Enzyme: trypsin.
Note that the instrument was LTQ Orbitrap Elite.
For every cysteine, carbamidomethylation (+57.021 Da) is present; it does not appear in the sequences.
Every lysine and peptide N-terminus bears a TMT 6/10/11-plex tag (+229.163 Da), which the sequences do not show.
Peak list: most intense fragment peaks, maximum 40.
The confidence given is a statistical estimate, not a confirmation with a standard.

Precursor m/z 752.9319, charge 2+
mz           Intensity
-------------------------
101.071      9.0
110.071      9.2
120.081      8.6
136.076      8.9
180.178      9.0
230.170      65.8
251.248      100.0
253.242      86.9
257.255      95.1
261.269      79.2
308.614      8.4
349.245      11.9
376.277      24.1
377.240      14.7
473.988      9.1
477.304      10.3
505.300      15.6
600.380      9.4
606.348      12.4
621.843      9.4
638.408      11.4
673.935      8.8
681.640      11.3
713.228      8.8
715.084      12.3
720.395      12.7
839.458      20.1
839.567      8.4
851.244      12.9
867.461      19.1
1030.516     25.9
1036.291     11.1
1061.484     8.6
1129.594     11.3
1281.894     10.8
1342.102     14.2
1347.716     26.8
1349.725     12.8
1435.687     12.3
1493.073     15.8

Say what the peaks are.
101.071: Imm-Q, 120.081: Imm-F, 136.076: Imm-Y, 230.170: tag ion, 349.245: a1, 376.277: y1, 377.240: b1, 477.304: a2, 505.300: b2, 606.348: b3, 638.408: y3, 720.395: b4, 867.461: b5, 1030.516: b6, 1129.594: b7

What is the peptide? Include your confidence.
* FQTNFYVK [firm, 99%]

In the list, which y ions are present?
y1 and y3.